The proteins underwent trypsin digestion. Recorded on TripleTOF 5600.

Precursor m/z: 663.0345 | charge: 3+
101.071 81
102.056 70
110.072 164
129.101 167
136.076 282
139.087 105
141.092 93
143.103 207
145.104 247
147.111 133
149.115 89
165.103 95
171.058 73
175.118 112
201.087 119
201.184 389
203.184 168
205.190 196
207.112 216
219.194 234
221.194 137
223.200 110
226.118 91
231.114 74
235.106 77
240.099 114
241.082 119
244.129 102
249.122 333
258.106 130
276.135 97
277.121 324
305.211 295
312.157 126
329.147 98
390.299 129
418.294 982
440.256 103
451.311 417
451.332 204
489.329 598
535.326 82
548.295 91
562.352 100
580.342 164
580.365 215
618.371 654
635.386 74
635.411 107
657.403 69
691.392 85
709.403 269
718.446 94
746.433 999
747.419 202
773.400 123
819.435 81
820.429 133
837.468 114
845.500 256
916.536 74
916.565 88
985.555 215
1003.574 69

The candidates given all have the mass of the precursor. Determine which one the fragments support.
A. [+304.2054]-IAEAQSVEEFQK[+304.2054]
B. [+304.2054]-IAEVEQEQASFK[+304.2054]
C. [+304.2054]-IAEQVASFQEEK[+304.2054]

Answer: C ([+304.2054]-IAEQVASFQEEK[+304.2054]).

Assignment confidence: confident
Matched peaks:
746.433 → b(4)
418.294 → b(1)
618.371 → b(3)
489.329 → b(2)
451.311 → y(1)
305.211 → whole tag
709.403 → y(3)
845.500 → b(5)
207.112 → internal SF-28
985.555 → b(7)-18
580.365 → y(2)
820.429 → y(4)-17
258.106 → internal EQ
390.299 → a(1)
201.087 → internal AE
240.099 → internal EQ-18
837.468 → y(4)
562.352 → y(2)-18
329.147 → internal AEQ
276.135 → internal FQ
691.392 → y(3)-18
101.071 → Q immonium
819.435 → y(4)-18
235.106 → internal SF
916.536 → b(6)
102.056 → E immonium
1003.574 → b(7)